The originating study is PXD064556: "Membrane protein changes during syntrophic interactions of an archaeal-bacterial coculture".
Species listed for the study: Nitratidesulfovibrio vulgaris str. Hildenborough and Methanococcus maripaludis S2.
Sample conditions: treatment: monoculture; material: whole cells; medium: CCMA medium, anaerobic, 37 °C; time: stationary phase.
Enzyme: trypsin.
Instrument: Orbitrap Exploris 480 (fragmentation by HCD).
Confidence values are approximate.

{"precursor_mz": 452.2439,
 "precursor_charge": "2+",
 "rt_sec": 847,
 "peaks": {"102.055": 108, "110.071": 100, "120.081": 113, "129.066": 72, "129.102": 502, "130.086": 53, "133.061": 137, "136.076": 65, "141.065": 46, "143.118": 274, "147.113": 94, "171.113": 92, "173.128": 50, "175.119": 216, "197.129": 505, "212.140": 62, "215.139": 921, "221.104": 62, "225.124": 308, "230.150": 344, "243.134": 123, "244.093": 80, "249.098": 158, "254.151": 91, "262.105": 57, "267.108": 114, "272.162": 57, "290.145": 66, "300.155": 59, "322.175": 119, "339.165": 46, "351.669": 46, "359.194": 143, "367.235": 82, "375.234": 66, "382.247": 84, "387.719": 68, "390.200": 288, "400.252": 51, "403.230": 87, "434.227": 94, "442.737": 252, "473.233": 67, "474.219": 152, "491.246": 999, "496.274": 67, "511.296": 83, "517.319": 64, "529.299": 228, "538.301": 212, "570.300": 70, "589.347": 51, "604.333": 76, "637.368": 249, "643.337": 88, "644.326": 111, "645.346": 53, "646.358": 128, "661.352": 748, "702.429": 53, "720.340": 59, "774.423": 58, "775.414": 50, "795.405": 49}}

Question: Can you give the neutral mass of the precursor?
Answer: Multiplying (m/z − 1.00728) by 2 gives a neutral mass of 902.473 Da.

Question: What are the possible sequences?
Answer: ELGLTKEN
Confidence: secure

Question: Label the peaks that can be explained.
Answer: 102.055 -> a1 | 133.061 -> y1 | 143.118 -> int(LG-CO) | 171.113 -> int(LG) | 212.140 -> int(TK-H2O) | 215.139 -> a2 | 225.124 -> b2-H2O | 230.150 -> int(TK) | 243.134 -> b2 | 244.093 -> y2-H2O | 262.105 -> y2 | 272.162 -> a3 | 300.155 -> b3 | 322.175 -> y6-H2O++ | 359.194 -> int(TKE) | 387.719 -> y7++ | 390.200 -> y3 | 473.233 -> y4-H2O | 474.219 -> y4-NH3 | 491.246 -> y4 | 496.274 -> b5-H2O | 604.333 -> y5 | 643.337 -> y6-H2O | 644.326 -> y6-NH3 | 661.352 -> y6 | 774.423 -> y7

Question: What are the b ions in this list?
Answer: b2 and b3.

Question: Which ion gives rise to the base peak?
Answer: m/z 491.246 is labelled y4, which refers to the last 4 residues (TKEN), charge 1+.